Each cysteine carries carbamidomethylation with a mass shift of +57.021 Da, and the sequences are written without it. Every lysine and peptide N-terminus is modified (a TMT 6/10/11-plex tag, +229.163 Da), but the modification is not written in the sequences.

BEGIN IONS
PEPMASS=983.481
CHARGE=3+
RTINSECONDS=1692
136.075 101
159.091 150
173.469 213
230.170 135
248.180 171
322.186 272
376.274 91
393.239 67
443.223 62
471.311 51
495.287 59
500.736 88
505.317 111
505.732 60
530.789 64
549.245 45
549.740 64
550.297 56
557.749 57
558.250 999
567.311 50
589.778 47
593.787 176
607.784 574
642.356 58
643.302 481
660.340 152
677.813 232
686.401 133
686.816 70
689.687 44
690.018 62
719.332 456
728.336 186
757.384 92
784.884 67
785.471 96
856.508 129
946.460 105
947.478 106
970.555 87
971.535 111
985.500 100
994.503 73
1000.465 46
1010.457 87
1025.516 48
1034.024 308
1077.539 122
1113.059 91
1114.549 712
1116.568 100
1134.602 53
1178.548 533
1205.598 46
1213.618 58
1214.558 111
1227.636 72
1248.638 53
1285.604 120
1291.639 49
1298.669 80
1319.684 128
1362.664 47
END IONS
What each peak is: whole tag (230.170), y2 (322.186), b5 2+ (443.223), b2 (495.287), b6 2+ (500.736), y8 2+ (505.732), b7-H2O 2+ (549.245), b7-NH3 2+ (549.740), y4 (550.297), b7 2+ (558.250), y10 2+ (589.778), b8 2+ (607.784), b3 (642.356), b9 2+ (643.302), b10-H2O 2+ (677.813), b10 2+ (686.816), b11-H2O 2+ (728.336), b4 (757.384), b12-H2O 2+ (784.884), y8-CH4SO (946.460), b6 (1000.465), y8 (1010.457), y10-CH4SO (1114.549), y10 (1178.548), b8 (1214.558), y11-CH4SO (1227.636), b9 (1285.604), y11 (1291.639), y12-CH4SO (1298.669), y12 (1362.664)
Ranked matches:
1. HQFDQDDVASTLALPAPTM[+15.9949]DLDFR - 0.99
PTMs: oxidation on M19
Chemical formula: C126[13C]4H199N32[15N]O43S
Theoretical neutral mass: 2947.4225 Da
Intensity explained: 59%
Measured neutral mass: 2947.421 Da

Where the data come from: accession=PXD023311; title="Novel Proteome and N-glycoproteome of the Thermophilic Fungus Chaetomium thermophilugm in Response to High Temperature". The sample material stems from Thermochaetoides thermophila. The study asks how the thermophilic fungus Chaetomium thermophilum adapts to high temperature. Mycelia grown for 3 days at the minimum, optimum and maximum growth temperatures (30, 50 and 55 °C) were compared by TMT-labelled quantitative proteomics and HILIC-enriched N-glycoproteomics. The proteins were cleaved with trypsin. Spectra were acquired by HCD fragmentation; the instrument was Q Exactive Plus.